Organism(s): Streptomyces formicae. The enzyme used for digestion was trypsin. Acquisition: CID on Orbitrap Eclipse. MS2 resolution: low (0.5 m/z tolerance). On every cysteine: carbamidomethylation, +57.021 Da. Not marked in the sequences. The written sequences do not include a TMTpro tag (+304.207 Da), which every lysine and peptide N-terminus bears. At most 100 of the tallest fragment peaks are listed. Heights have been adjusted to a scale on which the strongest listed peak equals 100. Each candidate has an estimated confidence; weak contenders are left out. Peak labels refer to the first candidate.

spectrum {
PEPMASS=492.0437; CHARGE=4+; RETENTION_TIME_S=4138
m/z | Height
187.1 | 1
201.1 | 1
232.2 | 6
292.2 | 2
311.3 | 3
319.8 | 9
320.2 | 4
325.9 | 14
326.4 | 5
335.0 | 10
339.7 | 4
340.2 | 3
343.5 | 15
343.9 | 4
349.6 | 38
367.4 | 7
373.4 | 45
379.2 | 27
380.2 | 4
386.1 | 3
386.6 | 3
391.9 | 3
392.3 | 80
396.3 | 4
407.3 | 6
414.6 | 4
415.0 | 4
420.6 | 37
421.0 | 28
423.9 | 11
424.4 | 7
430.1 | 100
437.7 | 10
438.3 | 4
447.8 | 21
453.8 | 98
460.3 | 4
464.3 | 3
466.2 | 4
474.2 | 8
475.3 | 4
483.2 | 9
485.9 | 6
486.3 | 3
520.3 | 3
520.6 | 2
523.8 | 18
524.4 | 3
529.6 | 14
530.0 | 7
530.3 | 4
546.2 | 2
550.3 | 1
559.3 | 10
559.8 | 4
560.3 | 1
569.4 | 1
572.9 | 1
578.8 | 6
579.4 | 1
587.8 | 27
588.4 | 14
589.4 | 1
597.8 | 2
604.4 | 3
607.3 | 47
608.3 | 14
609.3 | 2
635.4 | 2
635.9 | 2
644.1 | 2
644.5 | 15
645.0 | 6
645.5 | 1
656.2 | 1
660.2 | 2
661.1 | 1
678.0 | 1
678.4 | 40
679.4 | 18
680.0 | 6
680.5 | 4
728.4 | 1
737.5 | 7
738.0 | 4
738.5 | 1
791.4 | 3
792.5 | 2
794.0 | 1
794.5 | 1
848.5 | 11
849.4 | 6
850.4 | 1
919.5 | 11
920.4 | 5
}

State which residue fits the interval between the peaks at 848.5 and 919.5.
The spacing comes out at 71.0. That corresponds to alanine (A), residue mass 71.0.

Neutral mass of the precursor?
1964.146 Da; that is (m/z − 1.00728) times 4.

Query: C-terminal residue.
Residue: arginine (R).

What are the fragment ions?
232.2 (y2 +GR), 379.2 (y3 +F), 607.3 (y5 +DL), 678.4 (y6 +A), 339.7 (y6++), 791.4 (y7 +L), 396.3 (y7++), 848.5 (y8 +G), 919.5 (y9 +A), 460.3 (y9++), 437.7 (b2++ +KH), 523.8 (b4++ +TA), 559.3 (b5++ +A), 587.8 (b6++ +G), 392.3 (b6+++), 644.5 (b7++ +L), 430.1 (b7+++), 680.0 (b8++ +A), 453.8 (b8+++), 380.2 (y3 M+1), 608.3 (y5 M+1), 679.4 (y6 M+1), 792.5 (y7 M+1), 849.4 (y8 M+1), 920.4 (y9 M+1)

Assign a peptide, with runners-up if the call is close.
KHTAAGLADLFGR
P(correct): 0.99